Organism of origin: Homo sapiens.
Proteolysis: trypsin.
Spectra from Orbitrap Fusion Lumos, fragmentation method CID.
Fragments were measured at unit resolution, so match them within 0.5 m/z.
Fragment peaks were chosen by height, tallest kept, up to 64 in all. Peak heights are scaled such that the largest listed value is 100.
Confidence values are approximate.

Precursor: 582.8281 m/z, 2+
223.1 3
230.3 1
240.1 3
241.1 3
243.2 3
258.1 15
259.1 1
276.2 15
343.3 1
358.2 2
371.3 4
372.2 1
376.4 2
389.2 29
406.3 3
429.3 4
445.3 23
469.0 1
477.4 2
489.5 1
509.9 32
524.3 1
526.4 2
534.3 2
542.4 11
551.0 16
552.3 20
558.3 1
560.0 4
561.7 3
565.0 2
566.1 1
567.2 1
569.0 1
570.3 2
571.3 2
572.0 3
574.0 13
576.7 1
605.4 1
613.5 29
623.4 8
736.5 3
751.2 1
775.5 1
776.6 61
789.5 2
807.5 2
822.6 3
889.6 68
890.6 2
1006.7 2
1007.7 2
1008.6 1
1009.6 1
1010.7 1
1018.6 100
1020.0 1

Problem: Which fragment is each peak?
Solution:
- y2-18, 258.1
- y2, 276.2
- y3-18, 371.3
- y3-18 M+1, 372.2
- y3, 389.2
- b2, 429.3
- y4-18, 534.3
- b3, 542.4
- y4, 552.3
- parent-18^2, 574.0
- b4, 613.5
- y5, 623.4
- y6, 736.5
- b5, 776.6
- y7, 807.5
- b6, 889.6
- b6 M+1, 890.6
- b7, 1018.6

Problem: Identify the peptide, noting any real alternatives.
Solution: [TMT6plex]-QALAYLEQ
P(correct): 99%